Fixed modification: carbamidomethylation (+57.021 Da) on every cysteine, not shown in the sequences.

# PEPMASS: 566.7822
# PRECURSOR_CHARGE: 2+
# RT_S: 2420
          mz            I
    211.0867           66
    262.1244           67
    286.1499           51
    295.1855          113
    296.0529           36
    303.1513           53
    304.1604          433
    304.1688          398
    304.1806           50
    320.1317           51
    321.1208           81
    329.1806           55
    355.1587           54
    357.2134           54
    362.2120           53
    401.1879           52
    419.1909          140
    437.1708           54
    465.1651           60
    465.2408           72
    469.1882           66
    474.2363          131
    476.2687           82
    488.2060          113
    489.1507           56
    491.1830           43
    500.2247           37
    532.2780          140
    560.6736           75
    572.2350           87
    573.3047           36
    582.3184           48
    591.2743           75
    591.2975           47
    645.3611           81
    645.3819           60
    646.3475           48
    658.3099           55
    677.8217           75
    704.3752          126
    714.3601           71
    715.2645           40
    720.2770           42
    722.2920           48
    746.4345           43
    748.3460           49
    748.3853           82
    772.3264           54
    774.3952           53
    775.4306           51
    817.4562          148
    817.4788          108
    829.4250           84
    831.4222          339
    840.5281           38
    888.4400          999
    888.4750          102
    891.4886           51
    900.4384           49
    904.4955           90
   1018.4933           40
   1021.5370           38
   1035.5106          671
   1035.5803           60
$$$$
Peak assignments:
| m/z | ion |
|---|---|
| 304.1604 | y(2) |
| 419.1909 | y(3) |
| 532.2780 | y(4) |
| 645.3611 | y(5) |
| 774.3952 | y(6) |
| 831.4222 | y(7) |
| 888.4400 | y(8) |
| 1035.5106 | y(9) |
| 488.2060 | b(5) |
| 829.4250 | b(8) |
| 286.1499 | y(2)-H2O |
| 1018.4933 | y(9)-NH3 |
Ranked matches:
* PFGGEIIDER	firm, 99%
Formula: C50H77N13O17; Calculated monoisotopic mass: 1131.5560 Da; Precursor mass error: -5.5 ppm; Matched intensity: 46%; Bond coverage: 8 of 9; Precursor neutral mass: 1131.550 Da; Residues whose order the peaks leave open: E9-R10

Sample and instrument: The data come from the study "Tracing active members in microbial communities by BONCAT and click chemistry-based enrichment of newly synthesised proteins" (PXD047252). The study covers Saccharomyces cerevisiae and Escherichia coli str. K-12 substr. W3110. The study develops a workflow to enrich newly synthesised proteins labelled by BONCAT (azidohomoalanine) using click chemistry and streptavidin affinity capture for metaproteomics. It was tested on a mixture of AHA-labelled E. coli shifted from glucose to lactose and unlabelled yeast. It was then applied to a laboratory biogas reactor community shifted from glucose to ethanol. Protein digestion was performed with trypsin. The data come from Bruker Daltonics timsTOF series.